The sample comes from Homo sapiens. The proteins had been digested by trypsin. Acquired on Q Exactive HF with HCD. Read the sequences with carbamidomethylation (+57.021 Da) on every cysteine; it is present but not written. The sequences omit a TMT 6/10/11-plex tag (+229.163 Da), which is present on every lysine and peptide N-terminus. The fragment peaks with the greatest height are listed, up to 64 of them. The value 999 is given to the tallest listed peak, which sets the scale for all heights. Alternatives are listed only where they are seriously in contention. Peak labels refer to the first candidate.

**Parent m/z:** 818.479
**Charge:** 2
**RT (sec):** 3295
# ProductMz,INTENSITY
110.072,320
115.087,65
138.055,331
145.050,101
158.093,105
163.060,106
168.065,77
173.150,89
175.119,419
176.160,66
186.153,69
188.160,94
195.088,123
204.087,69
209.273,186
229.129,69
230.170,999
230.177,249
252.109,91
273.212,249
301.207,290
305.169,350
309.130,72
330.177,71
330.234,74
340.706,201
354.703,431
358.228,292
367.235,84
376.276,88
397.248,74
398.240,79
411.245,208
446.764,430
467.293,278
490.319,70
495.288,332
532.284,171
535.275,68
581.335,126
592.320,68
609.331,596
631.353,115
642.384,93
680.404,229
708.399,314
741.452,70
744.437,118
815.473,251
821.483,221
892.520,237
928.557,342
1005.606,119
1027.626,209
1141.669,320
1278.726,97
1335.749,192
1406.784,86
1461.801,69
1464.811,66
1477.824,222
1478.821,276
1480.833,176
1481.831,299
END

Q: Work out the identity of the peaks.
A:
- 175.119: y1
- 532.284: y6
- 631.353: y7
- 744.437: y8
- 815.473: y9
- 928.557: y10
- 1027.626: y11
- 1141.669: y12
- 1278.726: y13
- 1335.749: y14
- 301.207: b1
- 358.228: b2
- 495.288: b3
- 609.331: b4
- 708.399: b5
- 821.483: b6
- 892.520: b7
- 446.764: b7 2+
- 1005.606: b8
- 158.093: y1-NH3
- 229.129: y2-NH3
- 330.177: y3-NH3
- 273.212: a1
- 330.234: a2
- 467.293: a3
- 581.335: a4
- 680.404: a5
- 195.088: internal GH
- 252.109: internal HN
- 309.130: internal GHN
- 398.240: internal NVIA
- 110.072: H immonium
- 230.170: tag ion

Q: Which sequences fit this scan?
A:
- AGHNVIALVGGATAR	firm

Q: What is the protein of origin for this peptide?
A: Tyrosine--tRNA ligase, mitochondrial (YARS2, Q9Y2Z4), residues 104 to 118.

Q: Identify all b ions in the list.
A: b1, b2, b3, b4, b5, b6, b7 and b8.

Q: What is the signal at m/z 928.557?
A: m/z 928.557 is y10: the last 10 residues (IALVGGATAR), charge 1+.

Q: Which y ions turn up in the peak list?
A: y1, y6, y7, y8, y9, y10, y11, y12, y13 and y14.